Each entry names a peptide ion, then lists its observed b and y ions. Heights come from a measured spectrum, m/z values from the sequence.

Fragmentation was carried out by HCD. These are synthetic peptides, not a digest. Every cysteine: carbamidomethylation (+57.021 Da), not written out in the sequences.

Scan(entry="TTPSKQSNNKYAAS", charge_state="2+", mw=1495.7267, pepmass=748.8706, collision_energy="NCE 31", peak_list=[(647.8229,1.00,"y12 2+"),(203.1026,0.19,"b2"),(1294.6385,0.15,"y12"),(625.3122,0.08,"b11 2+"),(660.8307,0.07,"b12 2+"),(696.3493,0.06,"b13 2+"),(854.4003,0.06,"y8"),(555.7805,0.05,"y10 2+"),(643.3409,0.05,"b6"),(411.1874,0.04,"y4"),(599.2966,0.04,"y11 2+"),(698.3468,0.04,"y13 2+"),(177.0870,0.03,"y2"),(653.3253,0.03,"y6"),(767.3682,0.03,"y7"),(982.4589,0.03,"y9"),(1086.5538,0.03,"b10"),(1110.5538,0.03,"y10"),(539.2824,0.02,"y5")])

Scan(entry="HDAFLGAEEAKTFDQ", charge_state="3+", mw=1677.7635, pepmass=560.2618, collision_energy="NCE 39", peak_list=[(324.1302,1.00,"b3"),(253.0931,0.81,"b2"),(147.0764,0.58,"y1"),(471.1987,0.48,"b4"),(641.3042,0.38,"b6"),(262.1034,0.20,"y2"),(712.3413,0.17,"b7"),(584.2827,0.13,"b5"),(638.3144,0.11,"y5"),(709.3515,0.09,"y6"),(841.3839,0.07,"b8"),(585.2829,0.05,"b11 2+"),(838.3941,0.04,"y7"),(409.1718,0.03,"y3"),(127.0502,0.02,"b2 2+"),(321.1557,0.02,"b6 2+"),(510.2195,0.02,"y4"),(970.4265,0.02,"b9")])

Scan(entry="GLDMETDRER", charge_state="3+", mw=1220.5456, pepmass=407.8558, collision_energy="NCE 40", peak_list=[(230.6350,1.00,"y3 2+"),(468.7138,0.77,"y7 2+"),(175.1190,0.76,"y1"),(526.2273,0.44,"y8 2+"),(338.6723,0.38,"y5 2+"),(304.1616,0.35,"y2"),(171.1128,0.34,"b2"),(403.1936,0.16,"y6 2+"),(288.1484,0.09,"y4 2+"),(460.2627,0.07,"y3"),(459.7029,0.06,"b8 2+"),(676.3373,0.03,"y5"),(762.2974,0.03,"b7"),(575.2896,0.02,"y4"),(805.3799,0.02,"y6")])

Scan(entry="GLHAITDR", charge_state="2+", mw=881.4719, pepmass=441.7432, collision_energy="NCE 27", peak_list=[(356.6905,1.00,"y6 2+"),(575.3148,0.53,"y5"),(308.1717,0.25,"b3"),(504.2776,0.24,"y4"),(175.1190,0.13,"y1"),(379.2088,0.10,"b4"),(712.3737,0.10,"y6"),(391.1936,0.08,"y3"),(413.2325,0.03,"y7 2+"),(492.2929,0.03,"b5"),(171.1128,0.02,"b2"),(708.3675,0.02,"b7")])

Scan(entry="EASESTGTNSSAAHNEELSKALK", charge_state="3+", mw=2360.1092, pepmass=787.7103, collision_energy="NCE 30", peak_list=[(972.9847,1.00,"y19 2+"),(878.9448,0.94,"y17 2+"),(929.4687,0.69,"y18 2+"),(1081.0220,0.45,"y21 2+"),(799.9103,0.25,"y15 2+"),(850.4341,0.24,"y16 2+"),(1037.5060,0.22,"y20 2+"),(742.8888,0.17,"y14 2+"),(201.0870,0.15,"b2"),(331.2340,0.10,"y3"),(288.1190,0.09,"b3"),(1031.5731,0.09,"y9"),(620.3383,0.07,"y11 2+"),(699.3728,0.07,"y13 2+"),(417.1616,0.06,"b4"),(1168.6321,0.06,"y10"),(1239.6692,0.06,"y11"),(546.3610,0.05,"y5"),(584.8196,0.05,"y10 2+"),(655.8568,0.05,"y12 2+"),(147.1128,0.03,"y1"),(504.1936,0.03,"b5"),(659.4450,0.03,"y6"),(917.5302,0.03,"y8"),(1310.7063,0.03,"y12"),(260.1969,0.02,"y2"),(459.3289,0.02,"y4"),(1116.5405,0.02,"y22 2+"),(1397.7383,0.02,"y13"),(1702.6787,0.01,"b17")])

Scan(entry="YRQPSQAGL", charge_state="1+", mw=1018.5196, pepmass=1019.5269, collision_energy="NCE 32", peak_list=[(572.3038,1.00,"y6"),(448.2303,0.70,"b3"),(320.1717,0.44,"b2"),(700.3624,0.25,"y7"),(888.4323,0.20,"b8"),(760.3737,0.18,"b6"),(632.3151,0.16,"b5")])

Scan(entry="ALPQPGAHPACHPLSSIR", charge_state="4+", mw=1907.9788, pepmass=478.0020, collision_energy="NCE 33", peak_list=[(672.4039,1.00,"y6"),(750.3804,0.88,"y14 2+"),(569.2953,0.75,"y10 2+"),(1137.5834,0.68,"y10"),(500.5894,0.66,"y14 3+"),(462.2671,0.63,"y4"),(336.7056,0.56,"y6 2+"),(575.3511,0.29,"y5"),(185.1284,0.23,"b2"),(175.1190,0.18,"y1"),(809.4628,0.18,"y7"),(701.8541,0.14,"y13 2+"),(637.8248,0.13,"y11 2+"),(485.2504,0.12,"y8 2+"),(969.4935,0.12,"y8"),(379.8660,0.11,"y10 3+"),(520.7689,0.11,"y9 2+"),(468.2385,0.07,"y13 3+"),(1040.5305,0.07,"y9"),(405.2350,0.06,"y7 2+"),(425.5523,0.06,"y11 3+"),(375.2350,0.05,"y3"),(288.2030,0.02,"y2")])

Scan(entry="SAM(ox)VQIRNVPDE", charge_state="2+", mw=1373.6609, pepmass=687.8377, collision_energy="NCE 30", peak_list=[(360.1401,1.00,"y3"),(1015.5353,0.51,"b9"),(970.4952,0.19,"y8"),(306.1118,0.16,"b3"),(729.3526,0.15,"y6"),(1069.5636,0.15,"y9"),(842.4366,0.12,"y7"),(263.0874,0.11,"y2"),(916.4669,0.08,"b8"),(458.7371,0.05,"b8 2+"),(508.2713,0.04,"b9 2+"),(159.0764,0.03,"b2"),(405.1802,0.03,"b4"),(533.2388,0.03,"b5"),(802.4240,0.03,"b7")])

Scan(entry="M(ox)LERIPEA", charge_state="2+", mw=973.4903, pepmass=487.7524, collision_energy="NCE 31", peak_list=[(714.3781,1.00,"y6"),(659.3545,0.73,"b5"),(316.1503,0.69,"y3"),(546.2704,0.62,"b4"),(827.4622,0.35,"y7"),(585.3355,0.25,"y5"),(261.1267,0.20,"b2"),(443.2286,0.16,"b7 2+"),(273.6389,0.13,"b4 2+")])

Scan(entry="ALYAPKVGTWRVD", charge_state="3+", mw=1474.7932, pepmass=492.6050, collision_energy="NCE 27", peak_list=[(646.3433,1.00,"y11 2+"),(529.2931,0.82,"y9 2+"),(564.8116,0.34,"y10 2+"),(185.1284,0.18,"b2"),(733.3628,0.15,"y6"),(832.4312,0.15,"y7"),(480.7667,0.06,"y8 2+"),(1057.5789,0.05,"y9"),(348.1918,0.04,"b3"),(134.0448,0.03,"y1"),(575.2936,0.03,"y4"),(702.8853,0.03,"y12 2+"),(676.3413,0.02,"y5"),(960.5261,0.02,"y8")])

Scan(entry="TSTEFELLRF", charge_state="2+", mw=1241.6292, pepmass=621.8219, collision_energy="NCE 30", peak_list=[(824.4665,1.00,"y6"),(677.3981,0.58,"y5"),(1054.5568,0.44,"y8"),(953.5091,0.43,"y7"),(548.3555,0.35,"y4"),(189.0870,0.34,"b2"),(322.1874,0.27,"y2"),(435.2714,0.24,"y3"),(419.1772,0.08,"b4"),(1141.5887,0.08,"y9"),(412.7369,0.05,"y6 2+"),(290.1347,0.04,"b3"),(166.0863,0.03,"y1"),(527.7820,0.02,"y8 2+"),(566.2457,0.02,"b5"),(539.2824,0.01,"b9 2+"),(695.2883,0.01,"b6"),(808.3723,0.01,"b7")])